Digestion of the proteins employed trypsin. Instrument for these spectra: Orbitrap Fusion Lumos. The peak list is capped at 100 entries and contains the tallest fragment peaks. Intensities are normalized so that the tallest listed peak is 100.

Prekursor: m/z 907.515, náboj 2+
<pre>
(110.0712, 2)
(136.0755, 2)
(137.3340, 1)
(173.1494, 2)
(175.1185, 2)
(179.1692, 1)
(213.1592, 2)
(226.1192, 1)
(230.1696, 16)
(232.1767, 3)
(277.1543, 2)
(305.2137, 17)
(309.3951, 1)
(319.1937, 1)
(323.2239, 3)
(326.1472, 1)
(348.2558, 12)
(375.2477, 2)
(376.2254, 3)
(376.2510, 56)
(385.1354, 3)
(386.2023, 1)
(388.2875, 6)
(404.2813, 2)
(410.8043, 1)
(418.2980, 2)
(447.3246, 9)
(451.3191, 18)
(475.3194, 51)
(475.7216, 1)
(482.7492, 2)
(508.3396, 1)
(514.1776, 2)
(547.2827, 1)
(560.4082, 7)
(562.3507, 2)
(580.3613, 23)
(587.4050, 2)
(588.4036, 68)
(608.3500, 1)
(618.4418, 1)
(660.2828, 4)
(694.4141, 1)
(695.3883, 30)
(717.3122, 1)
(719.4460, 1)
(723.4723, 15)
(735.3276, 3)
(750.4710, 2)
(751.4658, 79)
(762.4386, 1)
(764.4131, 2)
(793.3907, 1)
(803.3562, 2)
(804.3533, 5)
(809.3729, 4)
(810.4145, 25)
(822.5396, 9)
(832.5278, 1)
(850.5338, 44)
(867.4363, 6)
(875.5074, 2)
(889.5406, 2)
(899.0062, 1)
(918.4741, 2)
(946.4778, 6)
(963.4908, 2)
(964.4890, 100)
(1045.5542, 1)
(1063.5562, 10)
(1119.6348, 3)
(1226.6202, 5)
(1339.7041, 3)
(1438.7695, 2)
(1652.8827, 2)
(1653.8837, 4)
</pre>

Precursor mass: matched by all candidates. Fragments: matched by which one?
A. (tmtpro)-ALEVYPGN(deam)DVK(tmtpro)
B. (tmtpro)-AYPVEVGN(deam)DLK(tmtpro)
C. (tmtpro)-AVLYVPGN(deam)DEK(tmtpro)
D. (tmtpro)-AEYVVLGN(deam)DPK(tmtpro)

Answer: C

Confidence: 0.99
Ions assigned: 136.0755 is immonium Y, 213.1592 is internal VL, 277.1543 is internal LY, 305.2137 is intact tag, 348.2558 is a1+, 376.2254 is internal VLY, 376.2510 is b1+, 385.1354 is internal PGN(deam)D, 447.3246 is a2+, 451.3191 is y1+, 475.3194 is b2+, 482.7492 is y6++, 514.1776 is internal PGN(deam)DE, 560.4082 is a3+, 562.3507 is y2-H2O+, 580.3613 is y2+, 588.4036 is b3+, 695.3883 is y3+, 723.4723 is a4+, 751.4658 is b4+, 793.3907 is y4-NH3+, 810.4145 is y4+, 822.5396 is a5+, 832.5278 is b5-H2O+, 850.5338 is b5+, 867.4363 is y5+, 899.0062 is prec-NH3++, 946.4778 is y6-H2O+, 964.4890 is y6+, 1045.5542 is y7-H2O+, 1063.5562 is y7+, 1119.6348 is b8+, 1226.6202 is y8+, 1339.7041 is y9+, 1438.7695 is y10+